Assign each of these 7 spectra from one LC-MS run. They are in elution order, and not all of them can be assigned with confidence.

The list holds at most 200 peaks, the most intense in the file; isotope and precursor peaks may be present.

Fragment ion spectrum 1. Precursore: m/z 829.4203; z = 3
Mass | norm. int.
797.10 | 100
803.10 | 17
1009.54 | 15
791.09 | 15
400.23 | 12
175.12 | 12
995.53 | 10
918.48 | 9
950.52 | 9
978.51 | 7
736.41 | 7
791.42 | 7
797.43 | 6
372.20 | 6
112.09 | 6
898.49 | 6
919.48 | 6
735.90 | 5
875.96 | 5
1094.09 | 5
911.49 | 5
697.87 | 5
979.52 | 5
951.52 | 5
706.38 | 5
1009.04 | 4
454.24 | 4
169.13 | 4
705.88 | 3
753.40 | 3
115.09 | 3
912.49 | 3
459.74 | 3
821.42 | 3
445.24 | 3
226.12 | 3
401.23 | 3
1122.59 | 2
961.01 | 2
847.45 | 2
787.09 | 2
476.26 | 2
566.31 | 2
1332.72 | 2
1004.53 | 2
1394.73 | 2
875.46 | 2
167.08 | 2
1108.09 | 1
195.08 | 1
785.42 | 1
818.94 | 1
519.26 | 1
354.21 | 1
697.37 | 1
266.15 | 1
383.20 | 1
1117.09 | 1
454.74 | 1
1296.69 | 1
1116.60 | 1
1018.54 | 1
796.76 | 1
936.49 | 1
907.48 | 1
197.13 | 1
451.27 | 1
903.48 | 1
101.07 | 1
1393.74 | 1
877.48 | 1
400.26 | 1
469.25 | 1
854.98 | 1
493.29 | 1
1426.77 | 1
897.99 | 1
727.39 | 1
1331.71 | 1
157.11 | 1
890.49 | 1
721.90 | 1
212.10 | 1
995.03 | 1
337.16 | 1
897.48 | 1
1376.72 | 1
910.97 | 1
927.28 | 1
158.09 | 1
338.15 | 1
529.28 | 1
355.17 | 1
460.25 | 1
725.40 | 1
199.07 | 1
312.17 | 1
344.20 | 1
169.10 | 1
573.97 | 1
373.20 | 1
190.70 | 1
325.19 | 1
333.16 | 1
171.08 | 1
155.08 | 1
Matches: no peptide assigned

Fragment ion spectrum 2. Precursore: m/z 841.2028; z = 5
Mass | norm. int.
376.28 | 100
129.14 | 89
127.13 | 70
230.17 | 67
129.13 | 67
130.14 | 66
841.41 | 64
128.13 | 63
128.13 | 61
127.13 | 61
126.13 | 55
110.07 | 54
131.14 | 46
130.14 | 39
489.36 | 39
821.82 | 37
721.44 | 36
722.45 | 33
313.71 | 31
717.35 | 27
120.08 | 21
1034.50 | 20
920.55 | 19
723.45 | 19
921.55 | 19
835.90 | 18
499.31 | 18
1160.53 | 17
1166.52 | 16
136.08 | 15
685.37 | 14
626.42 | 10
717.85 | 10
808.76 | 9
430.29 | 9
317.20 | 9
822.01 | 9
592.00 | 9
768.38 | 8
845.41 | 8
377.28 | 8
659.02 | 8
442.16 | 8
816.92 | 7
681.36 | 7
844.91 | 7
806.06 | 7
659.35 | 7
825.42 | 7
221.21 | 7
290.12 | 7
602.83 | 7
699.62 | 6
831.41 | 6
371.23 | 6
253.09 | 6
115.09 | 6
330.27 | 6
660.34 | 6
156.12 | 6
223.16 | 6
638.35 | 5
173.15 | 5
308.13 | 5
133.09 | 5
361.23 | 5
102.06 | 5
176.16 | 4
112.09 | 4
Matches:
* (tmt)-SIS(ph)ADSFDQRDPGTPNDDSDIK(tmt)EC(cam)NSADHIK(tmt), 90%
Molecular formula: C163[13C]12H277N45[15N]3O67PS | Source protein: B-cell CLL/lymphoma 9 protein (Bcl9, Q9D219) | Position in protein: 102-132
Ion assignments: 376.28 = y1 | 489.36 = y2 | 626.42 = y3 | 313.71 = y3 2+ | 371.23 = y4 2+ | 659.02 = y13 3+ | 317.20 = b1 | 430.29 = b2 | 499.31 = b3-H3PO4 | 685.37 = b5-H3PO4 | 1034.50 = b8-H3PO4 | 717.35 = b11-H3PO4 2+ | 844.91 = b14-H3PO4 2+ | 1166.52 = b20-H3PO4 2+ | 253.09 = internal DH | 442.16 = internal PNDD | 102.06 = Imm-E | 110.07 = Imm-H | 112.09 = Imm-R-NH3 | 120.08 = Imm-F | 230.17 = cleaved tag | 126.13 = tag reporter | 127.13 = tag reporter | 127.13 = tag reporter | 128.13 = tag reporter | 128.13 = tag reporter | 129.13 = tag reporter | 129.14 = tag reporter | 130.14 = tag reporter | 130.14 = tag reporter | 131.14 = tag reporter | 377.28 = y1 iso1 | 659.35 = y13 3+ iso1 | 717.85 = b11-H3PO4 2+ iso1 | 845.41 = b14-H3PO4 2+ iso1

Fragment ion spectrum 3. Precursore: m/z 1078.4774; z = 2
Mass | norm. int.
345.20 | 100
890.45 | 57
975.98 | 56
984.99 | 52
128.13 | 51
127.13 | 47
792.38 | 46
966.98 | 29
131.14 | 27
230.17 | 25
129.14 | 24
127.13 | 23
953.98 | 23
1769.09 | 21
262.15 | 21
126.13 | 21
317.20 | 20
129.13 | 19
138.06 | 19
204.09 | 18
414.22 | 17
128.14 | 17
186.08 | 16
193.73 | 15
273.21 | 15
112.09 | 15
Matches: not identified

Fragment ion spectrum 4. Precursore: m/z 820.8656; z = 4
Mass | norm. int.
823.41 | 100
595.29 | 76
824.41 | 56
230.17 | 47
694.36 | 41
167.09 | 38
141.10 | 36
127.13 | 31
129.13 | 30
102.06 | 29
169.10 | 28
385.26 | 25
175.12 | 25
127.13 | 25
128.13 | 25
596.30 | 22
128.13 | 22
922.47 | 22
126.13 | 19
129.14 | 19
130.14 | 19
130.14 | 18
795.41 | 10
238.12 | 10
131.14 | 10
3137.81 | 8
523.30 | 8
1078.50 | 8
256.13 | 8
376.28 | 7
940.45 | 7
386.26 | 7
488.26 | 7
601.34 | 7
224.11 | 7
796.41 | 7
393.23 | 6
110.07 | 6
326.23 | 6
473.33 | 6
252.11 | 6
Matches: no confident match

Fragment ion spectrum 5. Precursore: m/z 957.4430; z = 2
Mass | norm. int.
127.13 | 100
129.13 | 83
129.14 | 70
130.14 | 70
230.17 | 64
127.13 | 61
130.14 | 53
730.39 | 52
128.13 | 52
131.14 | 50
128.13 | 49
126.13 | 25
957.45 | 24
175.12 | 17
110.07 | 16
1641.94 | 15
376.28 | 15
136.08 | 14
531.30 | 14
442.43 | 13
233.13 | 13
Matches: no reliable match

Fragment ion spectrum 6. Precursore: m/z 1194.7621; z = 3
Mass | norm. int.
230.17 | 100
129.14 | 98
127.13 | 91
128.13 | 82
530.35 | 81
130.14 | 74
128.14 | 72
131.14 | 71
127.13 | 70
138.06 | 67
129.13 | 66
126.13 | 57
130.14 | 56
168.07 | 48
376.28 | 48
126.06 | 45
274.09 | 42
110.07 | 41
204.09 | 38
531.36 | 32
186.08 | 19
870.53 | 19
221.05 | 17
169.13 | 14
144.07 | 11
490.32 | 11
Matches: unknown

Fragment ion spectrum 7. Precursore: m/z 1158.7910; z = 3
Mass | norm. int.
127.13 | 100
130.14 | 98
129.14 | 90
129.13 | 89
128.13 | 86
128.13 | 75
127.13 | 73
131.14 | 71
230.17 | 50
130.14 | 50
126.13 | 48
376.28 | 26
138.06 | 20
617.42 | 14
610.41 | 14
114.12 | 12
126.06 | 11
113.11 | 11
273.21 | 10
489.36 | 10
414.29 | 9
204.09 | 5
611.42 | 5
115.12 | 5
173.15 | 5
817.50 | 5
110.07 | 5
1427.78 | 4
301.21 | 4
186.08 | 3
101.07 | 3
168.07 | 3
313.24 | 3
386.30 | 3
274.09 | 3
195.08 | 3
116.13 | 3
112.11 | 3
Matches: no reliable match

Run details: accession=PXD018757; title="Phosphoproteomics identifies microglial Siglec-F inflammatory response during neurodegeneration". Species: Mus musculus. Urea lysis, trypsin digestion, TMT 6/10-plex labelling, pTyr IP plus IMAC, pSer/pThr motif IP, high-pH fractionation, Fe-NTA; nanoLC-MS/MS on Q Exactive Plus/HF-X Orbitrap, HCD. Experimental condition: method: TMT labelled, phosphopeptide enrichment, LC-MS/MS. The proteins had been digested by trypsin. Fragmentation by HCD.